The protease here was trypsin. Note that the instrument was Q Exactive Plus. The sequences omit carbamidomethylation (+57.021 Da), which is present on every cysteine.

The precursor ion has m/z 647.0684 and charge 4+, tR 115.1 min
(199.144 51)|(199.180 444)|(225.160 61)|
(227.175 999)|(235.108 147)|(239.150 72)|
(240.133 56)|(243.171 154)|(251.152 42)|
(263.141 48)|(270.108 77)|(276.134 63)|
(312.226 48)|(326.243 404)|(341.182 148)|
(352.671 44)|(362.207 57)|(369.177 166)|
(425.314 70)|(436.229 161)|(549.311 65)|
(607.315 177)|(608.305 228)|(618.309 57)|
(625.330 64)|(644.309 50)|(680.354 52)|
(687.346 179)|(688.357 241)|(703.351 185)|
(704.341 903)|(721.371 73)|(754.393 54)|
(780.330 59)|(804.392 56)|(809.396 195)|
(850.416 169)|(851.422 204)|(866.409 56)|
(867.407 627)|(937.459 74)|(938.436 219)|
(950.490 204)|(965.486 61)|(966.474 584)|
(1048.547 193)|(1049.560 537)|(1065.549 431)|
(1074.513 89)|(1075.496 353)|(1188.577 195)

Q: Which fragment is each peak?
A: 1075.496 = y9+; 608.305 = b6-NH3+; 938.436 = y8+; 1188.577 = y10+; 809.396 = y7+; 607.315 = b6-H2O+; 369.177 = internal PDGV; 436.229 = y4+; 341.182 = internal KPD; 270.108 = internal PDG; 721.371 = y13++; 239.150 = b2-H2O+; 549.311 = y5+; 625.330 = b6+; 240.133 = b2-NH3+; 754.393 = b7-H2O+; 680.354 = y6+

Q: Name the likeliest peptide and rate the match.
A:
* QKPDGVFQEDGPVIHQ[Deamidated]EMIGGFR [98%]